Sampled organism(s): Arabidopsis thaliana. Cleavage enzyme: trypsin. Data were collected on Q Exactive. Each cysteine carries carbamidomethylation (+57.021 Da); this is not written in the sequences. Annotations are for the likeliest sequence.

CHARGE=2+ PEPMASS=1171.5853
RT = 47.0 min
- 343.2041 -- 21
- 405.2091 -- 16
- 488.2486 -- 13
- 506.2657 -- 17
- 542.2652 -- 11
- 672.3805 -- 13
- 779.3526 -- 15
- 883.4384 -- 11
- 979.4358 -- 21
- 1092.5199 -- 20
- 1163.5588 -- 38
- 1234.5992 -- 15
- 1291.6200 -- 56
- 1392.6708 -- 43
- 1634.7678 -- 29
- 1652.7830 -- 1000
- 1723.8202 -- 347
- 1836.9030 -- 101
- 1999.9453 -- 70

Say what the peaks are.
488.2486 is b4-H2O, 506.2657 is b4, 672.3805 is b6-H2O, 779.3526 is y5, 979.4358 is y7, 1092.5199 is y8, 1163.5588 is y9, 1234.5992 is y10, 1291.6200 is y11, 1392.6708 is y12, 1634.7678 is y14-H2O, 1652.7830 is y14, 1723.8202 is y15, 1836.9030 is y16

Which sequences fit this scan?
1. TLQYLAPYTGAALAEYFMYR, high

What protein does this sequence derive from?
ATP synthase subunit alpha, chloroplastic (atpA, P56757), residues 234 to 253.

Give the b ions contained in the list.
b4.